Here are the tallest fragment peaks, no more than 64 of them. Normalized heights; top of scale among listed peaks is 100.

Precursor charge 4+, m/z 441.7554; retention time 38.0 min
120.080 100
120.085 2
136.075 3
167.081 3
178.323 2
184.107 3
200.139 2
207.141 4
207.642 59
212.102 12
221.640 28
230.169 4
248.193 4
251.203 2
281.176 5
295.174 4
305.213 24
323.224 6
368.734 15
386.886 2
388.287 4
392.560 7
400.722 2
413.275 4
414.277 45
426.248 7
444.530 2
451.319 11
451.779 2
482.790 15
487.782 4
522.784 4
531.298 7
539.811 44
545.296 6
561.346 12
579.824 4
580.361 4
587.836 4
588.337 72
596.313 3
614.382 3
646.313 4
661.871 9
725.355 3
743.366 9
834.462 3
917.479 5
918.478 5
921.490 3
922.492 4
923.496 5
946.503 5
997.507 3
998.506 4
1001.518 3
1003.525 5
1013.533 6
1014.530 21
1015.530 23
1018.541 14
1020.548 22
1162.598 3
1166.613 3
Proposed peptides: {"[+304.2071]-HFPNIDREK[+304.2071]": "firm, 99%"}
Elemental formula: C67[13C]14H128N18[15N]4O21; Monoisotopic mass: 1762.9975 Da; Mass error: -2.9 ppm; Intensity explained: 61%; Bond coverage: 8 of 8; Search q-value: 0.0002; Protein match: Cytoplasmic dynein 1 heavy chain 1 (DYNC1H1, Q14204); Position in protein: 2857-2865; Protein's organism: Homo sapiens; Observed mass: 1762.992 Da; Residues whose order the peaks leave open: none
Annotated peaks: y1 +K[+304.2071] = 451.319 | y2 +E = 580.361 | y3^2 +R = 368.734 | y4^2 +D = 426.248 | y5^2 +I = 482.790 | y6^2 +N = 539.811 | y7^2 +P = 588.337 | y7^3 = 392.560 | y8^2 +F = 661.871 | b1^2 +[+304.2071]-H = 221.640 | b2^2 +F = 295.174 | b4^2 +PN = 400.722 | y4-NH3 = 834.462 | y6-NH3^2 = 531.298 | y7-NH3^2 = 579.824 | a1 = 414.277 | a2 = 561.346 | int PN-CO = 184.107 | int PN = 212.102 | int PNIDR = 596.313 | int PNIDRE = 725.355 | imm. F = 120.080 | cleaved tag = 305.213

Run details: Organism(s): Homo sapiens. Experimental condition: strain: SK-N-BE(2)C; material: cells; medium: DMEM with 10% fetal bovine serum; mixed conditions: Regorafenib vs DMSO vehicle, DHODH shRNA knockdown vs LacZ control; fraction: fraction 7. Proteins were cut into peptides with trypsin. Peptides were fragmented with HCD and the spectra were recorded on Orbitrap Fusion Lumos.